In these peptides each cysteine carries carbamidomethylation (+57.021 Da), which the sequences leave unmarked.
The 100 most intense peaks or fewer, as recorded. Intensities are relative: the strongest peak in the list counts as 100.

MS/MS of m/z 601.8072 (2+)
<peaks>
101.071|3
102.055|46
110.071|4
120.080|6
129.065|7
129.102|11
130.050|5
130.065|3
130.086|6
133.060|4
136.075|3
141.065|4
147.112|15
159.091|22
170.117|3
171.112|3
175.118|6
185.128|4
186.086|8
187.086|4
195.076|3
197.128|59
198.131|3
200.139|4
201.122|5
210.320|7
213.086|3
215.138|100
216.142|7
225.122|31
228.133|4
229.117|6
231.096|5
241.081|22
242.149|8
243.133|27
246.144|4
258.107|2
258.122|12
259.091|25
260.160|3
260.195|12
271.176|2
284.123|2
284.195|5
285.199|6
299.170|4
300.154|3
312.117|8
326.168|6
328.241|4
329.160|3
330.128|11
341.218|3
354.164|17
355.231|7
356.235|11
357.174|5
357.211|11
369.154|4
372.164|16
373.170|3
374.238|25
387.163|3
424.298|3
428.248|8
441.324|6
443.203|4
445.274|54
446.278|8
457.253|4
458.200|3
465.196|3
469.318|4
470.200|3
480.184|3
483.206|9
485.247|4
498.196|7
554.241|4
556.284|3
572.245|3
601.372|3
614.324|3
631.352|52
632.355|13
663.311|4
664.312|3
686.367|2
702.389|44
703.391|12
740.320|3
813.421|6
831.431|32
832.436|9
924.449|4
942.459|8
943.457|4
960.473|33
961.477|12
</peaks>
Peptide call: ELEEAWANLK - near certain
PTMs: none; Calculated mass: 1201.5979 Da; Matched intensity: 74%; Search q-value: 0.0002; From protein: Spectrin alpha chain, non-erythrocytic 1-like (LOC116308157, A0A6P8J9G7); Peptide ends: one end was not made by the enzyme; Residues whose order the peaks leave open: E1-L2
Ion assignments: a1 (102.055); y1-H2O (129.102); y1-NH3 (130.086); y1 (147.112); immonium W (159.091); AN internal (186.086); NL-CO internal (200.139); a2 (215.138); a2 isotope (216.142); b2-H2O (225.122); NL internal (228.133); EE-CO internal (231.096); EE-H2O internal (241.081); b2 (243.133); AW internal (258.122); EE internal (259.091); y2 (260.195); ANL internal (299.170); EEA-H2O internal (312.117); AWA internal (329.160); EEA internal (330.128); b3-H2O (354.164); y3-NH3 (357.211); EAW-H2O internal (369.154); WAN internal (372.164); WAN internal isotope (373.170); y3 (374.238); EAW internal (387.163); y4-NH3 (428.248); AWAN internal (443.203); y4 (445.274); y4 isotope (446.278); EAWA internal (458.200); b4-H2O (483.206); WANL internal (485.247); b5-H2O (554.241); y5-NH3 (614.324); y5 (631.352); y5 isotope (632.355); y6 (702.389); y6 isotope (703.391); b6-H2O (740.320); y7-H2O (813.421); y7 (831.431); y7 isotope (832.436); y8-H2O (942.459); y8-H2O isotope (943.457); y8 (960.473); y8 isotope (961.477)

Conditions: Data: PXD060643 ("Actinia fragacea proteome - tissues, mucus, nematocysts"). Sample organism: Actinia fragacea. The sample: extract: SDT buffer protein extract, trypsin digest. Protein cleavage by trypsin. What were the spectra measured on? Q Exactive HF.